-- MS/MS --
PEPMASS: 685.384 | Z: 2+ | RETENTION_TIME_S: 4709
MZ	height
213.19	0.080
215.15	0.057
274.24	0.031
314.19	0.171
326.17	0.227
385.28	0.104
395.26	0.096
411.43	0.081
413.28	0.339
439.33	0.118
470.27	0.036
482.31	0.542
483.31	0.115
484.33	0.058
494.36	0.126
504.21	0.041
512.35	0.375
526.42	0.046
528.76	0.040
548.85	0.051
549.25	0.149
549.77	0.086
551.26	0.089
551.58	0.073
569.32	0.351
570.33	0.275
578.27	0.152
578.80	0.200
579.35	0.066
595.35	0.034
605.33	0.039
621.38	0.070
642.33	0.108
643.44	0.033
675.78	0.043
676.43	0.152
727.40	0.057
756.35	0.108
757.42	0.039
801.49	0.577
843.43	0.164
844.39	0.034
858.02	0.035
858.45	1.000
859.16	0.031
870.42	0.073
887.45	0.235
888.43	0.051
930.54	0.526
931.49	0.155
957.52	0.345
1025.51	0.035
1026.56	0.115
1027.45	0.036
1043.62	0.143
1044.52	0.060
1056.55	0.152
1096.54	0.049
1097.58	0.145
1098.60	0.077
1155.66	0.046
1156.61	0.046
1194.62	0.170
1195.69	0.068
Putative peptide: TLVVVGPVTDDVR
Confidence: high
Other candidates: none
Molecular formula: C60H104N16O20
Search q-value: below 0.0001
From protein: Large ribosomal subunit protein uL15/eL18 domain-containing protein (AB1Y20_005799, A0AB34J2N5)
Position in protein: 82-94
Observed mass: 1368.753 Da
Assigned peaks:
274.24 → y2
504.21 → y4
605.33 → y5
801.49 → y7
858.45 → y8
957.52 → y9
1056.55 → y10
528.76 → y10++
1155.66 → y11
578.80 → y11++
215.15 → b2
314.19 → b3
413.28 → b4
512.35 → b5
569.32 → b6
1096.54 → b11
1195.69 → b12
470.27 → y9-H2O++
395.26 → b4-H2O
494.36 → b5-H2O
385.28 → a4
676.43 → precursor-H2O++

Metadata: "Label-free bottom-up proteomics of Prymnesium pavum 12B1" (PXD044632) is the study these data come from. Taxon: Prymnesium parvum. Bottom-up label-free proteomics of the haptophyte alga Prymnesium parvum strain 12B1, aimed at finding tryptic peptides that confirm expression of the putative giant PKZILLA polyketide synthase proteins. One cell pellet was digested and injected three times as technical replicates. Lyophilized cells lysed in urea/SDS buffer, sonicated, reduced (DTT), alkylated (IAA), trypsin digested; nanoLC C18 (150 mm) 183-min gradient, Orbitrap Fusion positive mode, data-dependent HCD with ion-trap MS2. Proteins were cut into peptides with trypsin. For these measurements the instrument was Orbitrap Fusion and fragmentation was done by CID. Fragments were measured at unit resolution, so match them within 0.5 m/z.